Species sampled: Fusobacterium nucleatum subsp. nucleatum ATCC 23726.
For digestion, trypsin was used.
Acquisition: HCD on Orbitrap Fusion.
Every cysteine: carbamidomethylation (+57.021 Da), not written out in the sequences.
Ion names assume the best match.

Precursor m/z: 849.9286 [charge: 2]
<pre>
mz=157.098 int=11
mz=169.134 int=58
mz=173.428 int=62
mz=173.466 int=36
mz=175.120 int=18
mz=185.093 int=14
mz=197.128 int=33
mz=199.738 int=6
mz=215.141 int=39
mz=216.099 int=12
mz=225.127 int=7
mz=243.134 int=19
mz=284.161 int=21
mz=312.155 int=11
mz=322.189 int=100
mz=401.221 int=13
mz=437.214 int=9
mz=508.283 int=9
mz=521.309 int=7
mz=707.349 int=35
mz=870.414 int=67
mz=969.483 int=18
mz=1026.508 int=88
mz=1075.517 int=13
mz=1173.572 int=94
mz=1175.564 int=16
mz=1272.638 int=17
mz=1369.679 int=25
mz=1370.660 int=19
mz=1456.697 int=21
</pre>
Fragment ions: 175.120 is y1 +R, 322.189 is y2 +F, 437.214 is y3 +D, 707.349 is y6 +GNV, 870.414 is y7 +Y, 969.483 is y8 +V, 1026.508 is y9 +G, 1173.572 is y10 +F, 1272.638 is y11 +V, 1369.679 is y12 +P, 243.134 is b2 +EI, 225.127 is b2-H2O, 312.155 is b3-H2O, 508.283 is b5-H2O, 215.141 is a2, 157.098 is int. GV, 169.134 is int. PV-CO, 185.093 is int. SP, 197.128 is int. PV, 284.161 is int. SPV, 401.221 is int. PVFG
Suggested sequence: EISPVFGVYGNVDFR
Match probability: 50%
Runners-up: ELSPVFGVYGNVDFR 50%
Neutral mass: 1697.843 Da